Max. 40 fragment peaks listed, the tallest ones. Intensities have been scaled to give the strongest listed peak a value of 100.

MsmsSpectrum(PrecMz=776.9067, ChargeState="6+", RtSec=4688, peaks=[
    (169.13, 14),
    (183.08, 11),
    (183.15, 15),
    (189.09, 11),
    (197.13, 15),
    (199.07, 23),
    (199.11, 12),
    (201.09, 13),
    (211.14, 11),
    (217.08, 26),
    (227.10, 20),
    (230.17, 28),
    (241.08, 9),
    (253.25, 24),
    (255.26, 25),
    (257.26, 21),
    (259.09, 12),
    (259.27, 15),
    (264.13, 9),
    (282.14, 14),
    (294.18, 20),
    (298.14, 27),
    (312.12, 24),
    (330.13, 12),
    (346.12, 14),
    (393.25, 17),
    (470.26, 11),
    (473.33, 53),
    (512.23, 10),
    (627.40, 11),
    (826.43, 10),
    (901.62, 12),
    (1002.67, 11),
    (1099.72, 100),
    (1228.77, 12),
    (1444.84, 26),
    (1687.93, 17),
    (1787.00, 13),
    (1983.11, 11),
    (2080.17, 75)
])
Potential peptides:
- [Acetyl]-ASEEPTTVAVEQPIVEEPEAVDTLPPVVNESEEPTAK[TMT6plex]PK[TMT6plex]: 0.90
Elemental formula: C199[13C]8H333N45[15N]2O73; Precursor error: -0.7 ppm; Explained intensity: 85%; Bonds covered: 12 of 38; Precursor neutral mass: 4655.397 Da; Order taken from the database: A1-S2, E4-L24, P26-V27, N29-E30, S31-E32, A36-K37, P38-K39
Labelled peaks: 473.33 y2, 901.62 y4, 1002.67 y5, 1099.72 y6, 1228.77 y7, 1444.84 y9, 1687.93 y11, 1787.00 y12, 1983.11 y14, 2080.17 y15, 201.09 b2, 330.13 b3, 183.08 b2-18, 312.12 b3-18, 169.13 internal PV-28, 183.15 internal PI-28, 189.09 internal SE-28, 197.13 internal PV, 199.07 internal SE-18, 199.11 internal PT, 211.14 internal PI, 217.08 internal SE, 227.10 internal EP, 241.08 internal EE-18, 259.09 internal EE, 294.18 internal PPV, 298.14 internal PEA, 346.12 internal SEE, 393.25 internal PPVV, 470.26 internal PTTVA, 512.23 internal PEAVD, 627.40 internal PTAK[TMT6plex], 230.17 tag ion

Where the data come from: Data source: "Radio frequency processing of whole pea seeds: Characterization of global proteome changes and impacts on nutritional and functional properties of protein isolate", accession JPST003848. Biological source: Lathyrus oleraceus subsp. oleraceus. Recorded for this sample: material: seed protein isolate. Cleaved with trypsin. Measured on Q Exactive.